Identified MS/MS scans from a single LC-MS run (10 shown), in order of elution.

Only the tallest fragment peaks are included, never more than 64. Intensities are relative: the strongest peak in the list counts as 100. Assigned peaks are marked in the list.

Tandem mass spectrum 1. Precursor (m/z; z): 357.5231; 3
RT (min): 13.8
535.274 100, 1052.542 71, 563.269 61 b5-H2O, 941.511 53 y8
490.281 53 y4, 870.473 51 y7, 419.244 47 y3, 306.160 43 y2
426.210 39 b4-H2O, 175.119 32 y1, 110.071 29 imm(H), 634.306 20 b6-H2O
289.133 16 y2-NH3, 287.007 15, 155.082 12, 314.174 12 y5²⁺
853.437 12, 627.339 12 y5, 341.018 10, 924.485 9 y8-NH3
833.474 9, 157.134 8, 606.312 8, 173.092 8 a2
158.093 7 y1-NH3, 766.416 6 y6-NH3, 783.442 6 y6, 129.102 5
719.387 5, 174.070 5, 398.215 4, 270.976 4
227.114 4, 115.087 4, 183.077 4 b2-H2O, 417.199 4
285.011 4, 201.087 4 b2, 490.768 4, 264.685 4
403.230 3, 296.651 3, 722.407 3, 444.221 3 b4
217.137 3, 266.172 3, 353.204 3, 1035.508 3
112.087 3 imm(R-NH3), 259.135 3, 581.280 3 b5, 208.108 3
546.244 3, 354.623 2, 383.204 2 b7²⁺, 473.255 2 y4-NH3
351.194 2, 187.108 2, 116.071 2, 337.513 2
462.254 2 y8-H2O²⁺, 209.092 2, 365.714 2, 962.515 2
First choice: EASRHAIMR (0.99)
Molecular formula: C43H75N17O13S | Monoisotopic mass: 1069.5451 Da | Bond coverage: 8 of 8 | Protein match: Catenin beta-1 (CTNNB1, P35222) | Residues: 182-190

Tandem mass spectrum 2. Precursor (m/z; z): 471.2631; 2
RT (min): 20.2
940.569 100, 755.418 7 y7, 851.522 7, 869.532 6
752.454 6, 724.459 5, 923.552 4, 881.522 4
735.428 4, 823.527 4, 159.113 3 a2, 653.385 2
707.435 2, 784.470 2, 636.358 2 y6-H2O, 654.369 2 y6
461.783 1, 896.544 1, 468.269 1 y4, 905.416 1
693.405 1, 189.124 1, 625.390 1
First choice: SVTSVGHVR (0.90)
Molecular formula: C39H68N14O13 | Monoisotopic mass: 940.5090 Da | Bond coverage: 3 of 8 | Protein match: Caspase recruitment domain-containing protein 11 (CARD11, Q9BXL7) | Residues: 652-660

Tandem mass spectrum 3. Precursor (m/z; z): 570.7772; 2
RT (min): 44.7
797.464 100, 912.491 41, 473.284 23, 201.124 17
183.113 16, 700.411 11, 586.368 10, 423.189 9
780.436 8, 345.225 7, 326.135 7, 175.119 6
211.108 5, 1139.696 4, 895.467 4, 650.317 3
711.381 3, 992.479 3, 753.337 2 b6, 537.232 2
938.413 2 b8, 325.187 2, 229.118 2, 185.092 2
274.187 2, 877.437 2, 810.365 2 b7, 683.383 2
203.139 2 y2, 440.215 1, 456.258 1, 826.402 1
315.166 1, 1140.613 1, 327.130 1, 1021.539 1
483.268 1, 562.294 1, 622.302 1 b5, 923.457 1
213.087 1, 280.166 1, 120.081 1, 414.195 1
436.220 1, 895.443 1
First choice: IHQENMGQAL (0.90)
Molecular formula: C47H77N15O16S | Monoisotopic mass: 1139.5393 Da | Bond coverage: 4 of 9 | Protein match: Argininosuccinate lyase (ASL, P04424) | Residues: 355-364
Further peaks fit a co-eluting peptide: EVDPNIQAVR (2+), giving y1 175.12, b2 229.12, y2 274.19, y3 345.23, y4 473.28, y5 586.37, y6 700.41, y7 797.46, y8 912.49

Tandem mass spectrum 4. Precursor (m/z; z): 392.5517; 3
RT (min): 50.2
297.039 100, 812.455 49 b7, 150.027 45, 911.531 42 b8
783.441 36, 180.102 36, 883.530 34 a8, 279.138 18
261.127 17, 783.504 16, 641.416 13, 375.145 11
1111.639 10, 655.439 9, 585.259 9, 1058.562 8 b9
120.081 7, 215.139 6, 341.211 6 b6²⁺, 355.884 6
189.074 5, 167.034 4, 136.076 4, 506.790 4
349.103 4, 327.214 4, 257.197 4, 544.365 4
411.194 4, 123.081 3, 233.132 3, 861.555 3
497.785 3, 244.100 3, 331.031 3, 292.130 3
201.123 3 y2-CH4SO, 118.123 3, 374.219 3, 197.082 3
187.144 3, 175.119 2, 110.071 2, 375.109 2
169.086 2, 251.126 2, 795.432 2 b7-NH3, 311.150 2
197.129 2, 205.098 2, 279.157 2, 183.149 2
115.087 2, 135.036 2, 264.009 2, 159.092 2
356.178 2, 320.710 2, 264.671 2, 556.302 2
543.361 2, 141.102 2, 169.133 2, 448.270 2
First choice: RPRATVMVM(+15.99)V (0.85)
Molecular formula: C49H90N16O13S2 | Monoisotopic mass: 1174.6315 Da | Bond coverage: 4 of 9 | Protein match: Renin receptor (ATP6AP2, O75787) | Residues: 71-80

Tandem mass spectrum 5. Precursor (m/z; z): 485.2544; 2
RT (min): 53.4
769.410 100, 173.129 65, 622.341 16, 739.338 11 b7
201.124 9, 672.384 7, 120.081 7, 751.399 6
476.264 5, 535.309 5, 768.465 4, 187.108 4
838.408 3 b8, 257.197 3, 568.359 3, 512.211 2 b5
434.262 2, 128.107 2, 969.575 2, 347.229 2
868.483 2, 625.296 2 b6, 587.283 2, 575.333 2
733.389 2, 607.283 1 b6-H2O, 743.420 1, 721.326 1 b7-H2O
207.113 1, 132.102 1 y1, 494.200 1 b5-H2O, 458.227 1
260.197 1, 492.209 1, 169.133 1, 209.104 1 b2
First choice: AHSESINVI (0.90)
Molecular formula: C41H68N12O15 | Monoisotopic mass: 968.4927 Da | Bond coverage: 5 of 8 | Protein match: Disheveled-associated activator of morphogenesis 1 (DAAM1, Q9Y4D1) | Residues: 200-208

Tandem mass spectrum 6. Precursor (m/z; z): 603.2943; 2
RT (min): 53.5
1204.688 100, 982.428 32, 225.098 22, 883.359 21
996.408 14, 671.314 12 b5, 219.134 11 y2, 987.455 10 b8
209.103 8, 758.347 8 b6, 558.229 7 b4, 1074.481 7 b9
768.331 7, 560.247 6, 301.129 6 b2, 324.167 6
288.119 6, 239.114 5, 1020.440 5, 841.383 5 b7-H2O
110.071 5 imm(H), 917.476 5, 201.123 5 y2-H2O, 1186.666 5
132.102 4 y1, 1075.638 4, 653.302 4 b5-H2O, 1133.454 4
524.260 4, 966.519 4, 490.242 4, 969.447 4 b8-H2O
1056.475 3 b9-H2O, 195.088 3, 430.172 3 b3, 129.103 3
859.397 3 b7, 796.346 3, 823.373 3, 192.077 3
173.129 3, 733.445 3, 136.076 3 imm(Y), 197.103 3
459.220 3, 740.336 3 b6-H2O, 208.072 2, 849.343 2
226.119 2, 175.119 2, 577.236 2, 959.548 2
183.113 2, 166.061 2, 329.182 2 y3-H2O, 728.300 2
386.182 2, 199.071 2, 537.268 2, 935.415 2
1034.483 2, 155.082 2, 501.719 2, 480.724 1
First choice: YHEQLSTQSL (0.99)
Molecular formula: C52H80N14O19 | Monoisotopic mass: 1204.5724 Da | Bond coverage: 8 of 9 | Protein match: Clathrin heavy chain 1 (CLTC, Q00610) | Residues: 689-698
Further peaks fit a co-eluting peptide: SHVDDEYRW (2+), giving b2 225.10, b3 324.17, y3 524.26, y5 768.33, y6 883.36, y7 982.43

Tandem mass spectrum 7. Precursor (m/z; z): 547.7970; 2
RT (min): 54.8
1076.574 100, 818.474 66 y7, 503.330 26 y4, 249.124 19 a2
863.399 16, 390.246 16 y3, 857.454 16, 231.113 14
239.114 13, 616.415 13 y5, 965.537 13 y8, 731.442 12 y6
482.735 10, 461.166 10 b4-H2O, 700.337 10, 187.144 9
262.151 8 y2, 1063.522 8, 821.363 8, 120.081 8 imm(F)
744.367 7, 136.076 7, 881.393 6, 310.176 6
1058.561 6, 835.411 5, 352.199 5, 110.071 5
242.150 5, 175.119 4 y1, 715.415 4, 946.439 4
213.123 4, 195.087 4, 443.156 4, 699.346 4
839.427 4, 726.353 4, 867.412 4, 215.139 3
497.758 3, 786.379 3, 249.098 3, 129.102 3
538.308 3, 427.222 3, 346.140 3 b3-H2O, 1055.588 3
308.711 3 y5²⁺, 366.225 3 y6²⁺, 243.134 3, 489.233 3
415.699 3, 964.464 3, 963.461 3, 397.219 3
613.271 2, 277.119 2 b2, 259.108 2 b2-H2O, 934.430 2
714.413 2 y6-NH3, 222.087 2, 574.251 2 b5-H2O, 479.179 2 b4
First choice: EFSDIIKSR (0.99)
Molecular formula: C48H79N13O16 | Monoisotopic mass: 1093.5768 Da | Bond coverage: 8 of 8 | Protein match: Utrophin (UTRN, P46939) | Residues: 17-25
Further peaks fit a co-eluting peptide: THLAEFHQI (2+), giving b2 239.11, b3 352.20, y3 397.22, b6 699.35, y6 744.37, y7 857.45, b8 964.46

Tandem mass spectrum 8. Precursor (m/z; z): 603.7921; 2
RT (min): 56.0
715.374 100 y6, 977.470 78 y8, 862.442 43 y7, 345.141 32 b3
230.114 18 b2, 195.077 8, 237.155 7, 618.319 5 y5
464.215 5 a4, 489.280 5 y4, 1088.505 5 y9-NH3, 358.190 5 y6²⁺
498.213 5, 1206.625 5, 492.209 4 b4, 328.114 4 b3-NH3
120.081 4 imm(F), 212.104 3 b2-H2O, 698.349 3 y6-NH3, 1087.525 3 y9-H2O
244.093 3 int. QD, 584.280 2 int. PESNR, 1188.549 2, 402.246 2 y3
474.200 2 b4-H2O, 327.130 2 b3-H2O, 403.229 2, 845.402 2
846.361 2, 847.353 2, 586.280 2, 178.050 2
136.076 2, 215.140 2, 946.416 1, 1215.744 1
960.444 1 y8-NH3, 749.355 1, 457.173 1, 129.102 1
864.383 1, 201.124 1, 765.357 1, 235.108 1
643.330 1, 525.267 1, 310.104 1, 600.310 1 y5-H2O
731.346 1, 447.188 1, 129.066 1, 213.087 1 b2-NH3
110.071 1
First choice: TQDFPESNRL (0.99)
Molecular formula: C51H79N15O19 | Monoisotopic mass: 1205.5677 Da | Bond coverage: 6 of 9 | Protein match: Fidgetin-like protein 1 (FIGNL1, Q6PIW4) | Residues: 173-182

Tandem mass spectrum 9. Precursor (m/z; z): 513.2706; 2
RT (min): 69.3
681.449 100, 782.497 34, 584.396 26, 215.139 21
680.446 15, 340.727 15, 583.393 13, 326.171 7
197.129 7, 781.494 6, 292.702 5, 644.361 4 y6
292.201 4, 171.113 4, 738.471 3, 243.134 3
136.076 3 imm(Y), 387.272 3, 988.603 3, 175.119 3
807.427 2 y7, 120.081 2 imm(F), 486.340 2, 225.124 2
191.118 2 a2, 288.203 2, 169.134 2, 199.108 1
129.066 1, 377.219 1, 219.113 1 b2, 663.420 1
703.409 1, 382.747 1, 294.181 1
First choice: FAYPSELKA (0.90)
Molecular formula: C49H72N10O14 | Monoisotopic mass: 1024.5229 Da | Bond coverage: 2 of 8
Further peaks fit a co-eluting peptide: EITPPVVLR (2+), giving y1 175.12, b2 243.13, y2 288.20, y3 387.27, y4 486.34, y5 583.39, y6 680.45, y7 781.49

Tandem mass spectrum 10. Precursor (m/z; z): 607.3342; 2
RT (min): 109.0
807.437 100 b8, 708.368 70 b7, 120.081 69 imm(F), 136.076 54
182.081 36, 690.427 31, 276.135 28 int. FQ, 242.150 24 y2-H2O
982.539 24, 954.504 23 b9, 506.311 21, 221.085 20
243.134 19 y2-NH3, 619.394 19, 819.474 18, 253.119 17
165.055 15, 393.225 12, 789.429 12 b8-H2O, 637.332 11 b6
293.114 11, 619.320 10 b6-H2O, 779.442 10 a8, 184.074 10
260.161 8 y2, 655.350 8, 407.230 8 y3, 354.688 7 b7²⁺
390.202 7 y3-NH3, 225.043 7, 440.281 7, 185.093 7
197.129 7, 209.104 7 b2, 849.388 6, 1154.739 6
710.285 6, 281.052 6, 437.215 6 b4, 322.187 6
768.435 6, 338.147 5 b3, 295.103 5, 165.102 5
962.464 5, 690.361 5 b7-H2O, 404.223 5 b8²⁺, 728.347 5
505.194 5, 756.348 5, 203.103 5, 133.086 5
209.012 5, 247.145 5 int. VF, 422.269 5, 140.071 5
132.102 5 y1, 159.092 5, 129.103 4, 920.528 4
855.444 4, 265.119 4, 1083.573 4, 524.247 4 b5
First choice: AHEVSLAVFQL (0.99)
Molecular formula: C56H88N14O16 | Monoisotopic mass: 1212.6503 Da | Bond coverage: 9 of 10 | Protein match: Phosphoacetylglucosamine mutase (PGM3, O95394) | Residues: 520-530
Further peaks fit a co-eluting peptide: ETYEALLARF (2+), giving y2 322.19, y3 393.23, y4 506.31, y5 619.39, y6 690.43, y7 819.47, y8 982.54

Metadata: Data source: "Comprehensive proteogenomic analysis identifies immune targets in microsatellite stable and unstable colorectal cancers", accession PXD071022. Species sampled: Homo sapiens. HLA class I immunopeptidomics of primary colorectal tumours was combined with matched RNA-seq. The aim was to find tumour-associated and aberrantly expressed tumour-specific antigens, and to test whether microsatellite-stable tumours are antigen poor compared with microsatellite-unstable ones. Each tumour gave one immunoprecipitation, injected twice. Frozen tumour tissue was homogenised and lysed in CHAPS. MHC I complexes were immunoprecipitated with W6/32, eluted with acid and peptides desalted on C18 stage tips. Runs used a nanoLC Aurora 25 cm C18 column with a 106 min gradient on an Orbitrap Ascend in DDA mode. Sample details: material: primary tumor tissue (colon); clinical group: colorectal adenocarcinoma; extract: HLA class I peptides (W6/32 immunoprecipitation). The peptides were analyzed without enzymatic digestion. Acquisition instrument: Orbitrap Ascend.